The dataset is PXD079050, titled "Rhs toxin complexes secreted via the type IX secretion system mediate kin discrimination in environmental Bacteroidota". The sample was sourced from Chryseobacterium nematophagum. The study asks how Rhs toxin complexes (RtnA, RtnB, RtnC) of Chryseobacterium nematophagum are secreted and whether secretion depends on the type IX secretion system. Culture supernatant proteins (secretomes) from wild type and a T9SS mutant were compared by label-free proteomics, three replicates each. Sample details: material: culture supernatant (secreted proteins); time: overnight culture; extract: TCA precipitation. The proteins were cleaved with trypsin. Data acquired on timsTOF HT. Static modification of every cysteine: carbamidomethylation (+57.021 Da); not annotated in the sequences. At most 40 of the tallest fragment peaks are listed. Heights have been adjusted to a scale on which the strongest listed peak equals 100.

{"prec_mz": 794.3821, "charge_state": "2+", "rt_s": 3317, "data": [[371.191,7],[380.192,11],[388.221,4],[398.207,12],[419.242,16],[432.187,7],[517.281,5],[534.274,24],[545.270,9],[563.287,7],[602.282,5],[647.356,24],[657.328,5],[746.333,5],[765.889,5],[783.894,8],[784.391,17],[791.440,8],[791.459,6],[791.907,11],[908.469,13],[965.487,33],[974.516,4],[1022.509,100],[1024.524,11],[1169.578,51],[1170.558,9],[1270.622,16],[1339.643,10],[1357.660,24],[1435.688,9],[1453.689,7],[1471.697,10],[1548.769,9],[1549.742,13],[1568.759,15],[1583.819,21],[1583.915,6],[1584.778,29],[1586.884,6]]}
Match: YNDFEQIQDLFR - 60%
Measured neutral mass: 1586.750 Da
What each peak is:
y6 791.44
Likely also present: INSTFGGNFIDMLR, charge 2, m/z 792.90; its peaks: y3 419.24, y4 534.27, b5 563.29, y5 647.36, y7 908.47, y8 965.49, y9 1022.51, y10 1169.58, y11 1270.62, y12 1357.66, y13 1471.70